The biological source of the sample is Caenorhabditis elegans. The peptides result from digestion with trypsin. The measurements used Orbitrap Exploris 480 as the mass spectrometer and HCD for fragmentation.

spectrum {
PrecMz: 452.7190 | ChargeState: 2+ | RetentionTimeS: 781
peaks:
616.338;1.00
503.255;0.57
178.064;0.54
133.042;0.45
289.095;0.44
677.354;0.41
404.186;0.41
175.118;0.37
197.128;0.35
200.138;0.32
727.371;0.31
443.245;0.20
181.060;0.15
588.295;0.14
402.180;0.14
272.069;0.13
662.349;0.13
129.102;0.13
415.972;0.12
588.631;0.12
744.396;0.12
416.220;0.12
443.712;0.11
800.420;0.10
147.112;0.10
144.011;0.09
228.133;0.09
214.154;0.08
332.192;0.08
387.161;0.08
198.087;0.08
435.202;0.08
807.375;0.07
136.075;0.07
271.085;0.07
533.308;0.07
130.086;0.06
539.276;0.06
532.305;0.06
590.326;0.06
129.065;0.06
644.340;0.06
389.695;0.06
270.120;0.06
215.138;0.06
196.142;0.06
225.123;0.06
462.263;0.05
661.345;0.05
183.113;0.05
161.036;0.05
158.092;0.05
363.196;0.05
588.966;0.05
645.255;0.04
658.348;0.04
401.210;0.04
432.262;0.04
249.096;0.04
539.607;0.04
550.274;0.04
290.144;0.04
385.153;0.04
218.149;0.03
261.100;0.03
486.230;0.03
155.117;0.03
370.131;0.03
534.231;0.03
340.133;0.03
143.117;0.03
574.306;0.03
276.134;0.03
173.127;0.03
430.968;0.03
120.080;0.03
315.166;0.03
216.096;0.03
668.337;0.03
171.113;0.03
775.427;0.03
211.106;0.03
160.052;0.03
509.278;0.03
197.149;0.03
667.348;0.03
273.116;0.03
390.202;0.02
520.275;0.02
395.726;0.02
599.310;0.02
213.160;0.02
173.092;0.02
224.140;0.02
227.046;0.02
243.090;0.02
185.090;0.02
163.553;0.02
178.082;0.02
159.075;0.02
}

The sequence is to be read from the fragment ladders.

The precursor at m/z 452.7190 with charge 2+ has a neutral mass of 903.423 Da.

y ions in order from the C-terminus, measured from water plus a proton (19.018):
y1 175.118: +156.100 = R
y2 290.144: +115.026 = D
y3 404.186: +114.042 = N
y4 503.255: +99.069 = V
y5 616.338: +113.083 = L/I
y6 744.396: +128.058 = Q
Final y -> MH+: 160.03 = C(+57.02)

b ions read from the N-terminal end; the starting point is a proton (1.007):
b2 289.095: +288.088 = a gap that could be C(+57.02) + Q
b3 402.180: +113.085 = L/I

The peptide assignment is C(cam)QLVNDR, for which the calculated mass is 903.423 Da. The ladders do not distinguish L from I.

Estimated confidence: very strong
Marked peaks: 133.042 a(1)+; 158.092 y(1)-NH3+; 175.118 y(1)+; 213.160 int LV; 261.100 a(2)+; 271.085 b(2)-H2O+; 272.069 b(2)-NH3+; 273.116 y(2)-NH3+; 289.095 b(2)+; 290.144 y(2)+; 385.153 b(3)-NH3+; 387.161 y(3)-NH3+; 402.180 b(3)+; 404.186 y(3)+; 443.712 precursor-H2O++; 486.230 y(4)-NH3+; 503.255 y(4)+; 599.310 y(5)-NH3+; 616.338 y(5)+; 727.371 y(6)-NH3+; 744.396 y(6)+